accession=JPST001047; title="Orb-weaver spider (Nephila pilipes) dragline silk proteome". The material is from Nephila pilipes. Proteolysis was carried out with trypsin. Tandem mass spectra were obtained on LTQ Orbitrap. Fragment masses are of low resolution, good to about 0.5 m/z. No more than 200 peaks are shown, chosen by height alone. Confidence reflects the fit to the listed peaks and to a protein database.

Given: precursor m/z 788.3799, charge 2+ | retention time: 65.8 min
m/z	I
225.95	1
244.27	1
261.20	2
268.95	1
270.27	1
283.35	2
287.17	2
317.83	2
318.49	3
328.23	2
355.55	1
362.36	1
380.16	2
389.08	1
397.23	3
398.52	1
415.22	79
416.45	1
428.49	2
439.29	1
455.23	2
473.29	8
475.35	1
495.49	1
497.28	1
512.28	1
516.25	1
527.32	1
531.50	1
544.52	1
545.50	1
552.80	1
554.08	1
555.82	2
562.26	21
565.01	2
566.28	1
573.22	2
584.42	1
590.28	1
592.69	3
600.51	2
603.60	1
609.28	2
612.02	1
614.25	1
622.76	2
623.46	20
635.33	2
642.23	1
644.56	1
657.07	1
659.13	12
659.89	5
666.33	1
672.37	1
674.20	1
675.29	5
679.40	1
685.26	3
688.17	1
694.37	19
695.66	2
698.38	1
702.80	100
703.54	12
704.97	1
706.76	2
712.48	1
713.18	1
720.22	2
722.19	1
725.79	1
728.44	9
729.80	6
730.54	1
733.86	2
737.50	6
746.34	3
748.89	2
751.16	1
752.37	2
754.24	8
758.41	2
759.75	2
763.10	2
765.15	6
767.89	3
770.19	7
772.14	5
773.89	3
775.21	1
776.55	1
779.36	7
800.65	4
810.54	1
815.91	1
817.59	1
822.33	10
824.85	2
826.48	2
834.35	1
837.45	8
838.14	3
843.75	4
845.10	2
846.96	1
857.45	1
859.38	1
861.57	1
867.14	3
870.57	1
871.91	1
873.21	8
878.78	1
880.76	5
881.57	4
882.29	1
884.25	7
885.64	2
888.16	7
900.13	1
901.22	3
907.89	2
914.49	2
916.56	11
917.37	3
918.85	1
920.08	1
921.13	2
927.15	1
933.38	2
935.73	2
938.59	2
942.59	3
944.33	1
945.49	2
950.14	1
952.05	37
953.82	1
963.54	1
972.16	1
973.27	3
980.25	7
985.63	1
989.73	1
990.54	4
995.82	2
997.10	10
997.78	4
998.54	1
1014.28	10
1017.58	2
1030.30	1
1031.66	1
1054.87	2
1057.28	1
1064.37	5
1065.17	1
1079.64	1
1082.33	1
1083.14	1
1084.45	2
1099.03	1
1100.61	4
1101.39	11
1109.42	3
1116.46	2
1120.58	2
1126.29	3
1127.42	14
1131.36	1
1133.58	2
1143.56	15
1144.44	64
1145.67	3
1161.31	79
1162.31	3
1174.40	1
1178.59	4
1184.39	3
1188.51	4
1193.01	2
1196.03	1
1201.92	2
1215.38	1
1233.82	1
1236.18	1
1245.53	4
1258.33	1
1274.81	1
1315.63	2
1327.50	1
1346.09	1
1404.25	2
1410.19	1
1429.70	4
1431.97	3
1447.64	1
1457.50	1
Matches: {"GNPENNQFLFPGNK": "high"}
Mods: none | Monoisotopic mass: 1574.7478 Da | Mass error: -1.6 ppm | Cleavages seen: 9 of 13 | Protein: Tubuliform egg casing silk strands structural domain-containing protein (NPIL_571941, A0A8X6MY14) | Taxon: Nephila pilipes | Neutral mass: 1574.745 Da
Assignments:
y2 261.20
y4-H2O 397.23
y4 415.22
y5 562.26
y6 675.29
y12 2+ 702.80
b7 754.24
y7 822.33
b8-NH3 884.25
b8 901.22
y8-NH3 933.38
b9 1014.28
y9 1064.37
b10-H2O 1143.56
b10-NH3 1144.44
b10 1161.31
b10 M+1 1162.31
y10 1178.59
b12 1315.63
b13 1429.70